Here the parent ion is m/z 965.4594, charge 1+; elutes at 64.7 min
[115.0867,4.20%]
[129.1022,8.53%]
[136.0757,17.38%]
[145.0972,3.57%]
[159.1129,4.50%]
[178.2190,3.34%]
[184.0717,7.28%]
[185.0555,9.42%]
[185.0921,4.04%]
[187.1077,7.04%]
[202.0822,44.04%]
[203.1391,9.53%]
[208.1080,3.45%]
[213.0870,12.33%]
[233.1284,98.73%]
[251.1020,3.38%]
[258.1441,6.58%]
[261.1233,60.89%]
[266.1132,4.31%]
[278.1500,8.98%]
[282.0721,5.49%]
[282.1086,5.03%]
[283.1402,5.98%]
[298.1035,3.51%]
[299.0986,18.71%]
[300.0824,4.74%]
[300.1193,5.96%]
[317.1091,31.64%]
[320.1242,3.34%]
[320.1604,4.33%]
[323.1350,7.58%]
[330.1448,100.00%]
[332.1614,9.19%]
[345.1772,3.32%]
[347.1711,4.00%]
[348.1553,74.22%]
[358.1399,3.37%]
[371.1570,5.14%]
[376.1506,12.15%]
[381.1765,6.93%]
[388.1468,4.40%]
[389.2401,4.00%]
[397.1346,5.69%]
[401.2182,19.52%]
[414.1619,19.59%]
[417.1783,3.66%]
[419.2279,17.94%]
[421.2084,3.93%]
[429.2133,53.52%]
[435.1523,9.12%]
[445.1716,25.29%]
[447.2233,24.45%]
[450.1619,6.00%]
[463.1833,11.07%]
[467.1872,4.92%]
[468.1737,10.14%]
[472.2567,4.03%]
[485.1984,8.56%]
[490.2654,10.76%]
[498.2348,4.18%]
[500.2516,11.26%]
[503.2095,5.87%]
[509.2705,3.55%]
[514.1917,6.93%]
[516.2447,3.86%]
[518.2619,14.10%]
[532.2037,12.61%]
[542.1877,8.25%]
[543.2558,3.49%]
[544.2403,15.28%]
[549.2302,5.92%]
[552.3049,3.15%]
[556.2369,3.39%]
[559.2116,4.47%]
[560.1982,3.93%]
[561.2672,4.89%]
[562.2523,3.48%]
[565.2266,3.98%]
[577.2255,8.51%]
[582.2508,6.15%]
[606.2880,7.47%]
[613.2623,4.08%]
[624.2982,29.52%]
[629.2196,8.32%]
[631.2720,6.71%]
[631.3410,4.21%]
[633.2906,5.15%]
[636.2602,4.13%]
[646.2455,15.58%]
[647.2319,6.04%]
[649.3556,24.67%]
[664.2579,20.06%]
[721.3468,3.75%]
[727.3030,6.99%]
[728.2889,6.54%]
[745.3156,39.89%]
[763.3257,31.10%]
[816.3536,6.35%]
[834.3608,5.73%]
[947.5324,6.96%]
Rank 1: NSDPYSVAL, 99%
Mods: none; Bond coverage: 7 of 8; Source protein: NADPH oxidase 2 (CYBB, P04839); Protein positions: 133-141; Taxon: Homo sapiens; Precursor neutral mass: 964.452 Da; Residues whose order the peaks leave open: N1-S2
Peaks accounted for: y2 = 203.14, y4 = 389.24, y5 = 552.30, y6 = 649.36, b2 = 202.08, b3 = 317.11, b4 = 414.16, b5 = 577.23, b6 = 664.26, b7 = 763.33, b8 = 834.36, y6-H2O = 631.34, b4-NH3 = 397.13, b5-H2O = 559.21, b5-NH3 = 560.20, b6-H2O = 646.25, b6-NH3 = 647.23, b7-H2O = 745.32, b8-H2O = 816.35, a5 = 549.23, a6 = 636.26, SVA internal = 258.14, SDP-H2O internal = 282.11, SDP internal = 300.12, PYS-H2O internal = 330.14, PYS internal = 348.16, DPY internal = 376.15, YSVA internal = 421.21, PYSV internal = 447.22, SDPY internal = 463.18, PYSVA internal = 518.26, imm(Y) = 136.08

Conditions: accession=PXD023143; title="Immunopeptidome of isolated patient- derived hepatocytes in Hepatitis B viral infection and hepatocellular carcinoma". Taxon: Homo sapiens. The sample: extract: HLA-I bound peptides (immunoprecipitation). Data were acquired on peptides that had not been treated with a protease. Instrument: Orbitrap Fusion Lumos (fragmentation by HCD).